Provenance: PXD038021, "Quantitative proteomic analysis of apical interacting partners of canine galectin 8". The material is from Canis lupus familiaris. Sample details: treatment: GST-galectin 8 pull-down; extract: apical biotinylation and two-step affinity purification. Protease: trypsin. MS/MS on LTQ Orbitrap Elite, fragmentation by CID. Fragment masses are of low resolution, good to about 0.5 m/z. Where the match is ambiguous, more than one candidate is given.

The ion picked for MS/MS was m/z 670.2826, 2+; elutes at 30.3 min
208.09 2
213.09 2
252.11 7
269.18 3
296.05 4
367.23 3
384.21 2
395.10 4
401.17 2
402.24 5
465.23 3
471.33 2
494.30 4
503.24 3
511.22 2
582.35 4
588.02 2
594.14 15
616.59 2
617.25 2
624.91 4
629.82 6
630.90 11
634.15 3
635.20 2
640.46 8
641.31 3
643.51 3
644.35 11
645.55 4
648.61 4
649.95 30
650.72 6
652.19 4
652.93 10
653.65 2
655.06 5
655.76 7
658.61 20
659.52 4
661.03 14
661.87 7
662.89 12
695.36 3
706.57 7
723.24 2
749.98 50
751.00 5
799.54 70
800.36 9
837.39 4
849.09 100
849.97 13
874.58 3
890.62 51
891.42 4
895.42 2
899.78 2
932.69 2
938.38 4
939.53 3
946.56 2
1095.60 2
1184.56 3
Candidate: TRC[+47.9847]GPC[+57.0215]NTFVH 30%
Neutral mass: 1338.551 Da
Peaks accounted for: 402.24: y3 +FVH, 503.24: y4 +T, 617.25: y5 +N, 874.58: y7 +PC[+57.0215], 723.24: b6, 837.39: b7 +N, 938.38: b8 +T, 1184.56: b10 +FV, 384.21: y3-18, 661.03: precursor-18(2+), 939.53: b8 iso1